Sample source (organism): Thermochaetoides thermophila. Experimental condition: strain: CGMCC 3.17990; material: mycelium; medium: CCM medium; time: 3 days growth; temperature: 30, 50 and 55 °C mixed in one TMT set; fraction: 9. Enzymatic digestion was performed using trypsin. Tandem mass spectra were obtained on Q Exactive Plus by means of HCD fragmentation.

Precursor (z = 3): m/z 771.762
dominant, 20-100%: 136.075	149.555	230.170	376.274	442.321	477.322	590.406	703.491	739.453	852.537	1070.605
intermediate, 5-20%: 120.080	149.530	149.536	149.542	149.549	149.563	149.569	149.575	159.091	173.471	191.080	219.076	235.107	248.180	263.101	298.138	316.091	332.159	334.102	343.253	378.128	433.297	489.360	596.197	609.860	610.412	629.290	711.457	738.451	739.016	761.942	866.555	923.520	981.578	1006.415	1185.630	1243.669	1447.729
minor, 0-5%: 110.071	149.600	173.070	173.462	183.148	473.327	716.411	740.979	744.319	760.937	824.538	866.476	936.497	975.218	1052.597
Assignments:
120.080 Imm-F
136.075 Imm-Y
159.091 Imm-W
230.170 cleaved tag
235.107 internal DF-28
263.101 internal DF
298.138 internal PAE
332.159 internal LW[Dioxidation]
334.102 internal W[Dioxidation]D
343.253 b(1)
376.274 y(1)
378.128 internal DFD
442.321 b(2)
477.322 y(2)
590.406 y(3)
596.197 internal W[Dioxidation]DFD
610.412 b(4)
629.290 internal PAELW[Dioxidation]
703.491 y(4)
711.457 a(5)
739.453 b(5)
744.319 internal PAELW[Dioxidation]D
824.538 a(6)
852.537 b(6)
866.555 y(5)
981.578 y(6)
1052.597 b(7)-18
1070.605 b(7)
1185.630 b(8)
1243.669 y(8)
1447.729 b(10)
Proposed peptides:
- [TMT6plex]-LVPAELW[Dioxidation]DFDYLITK[TMT6plex] (90%)
Calculated monoisotopic mass: 2312.2710 Da
Protein's organism: Chaetomium thermophilum
Neutral mass: 2312.264 Da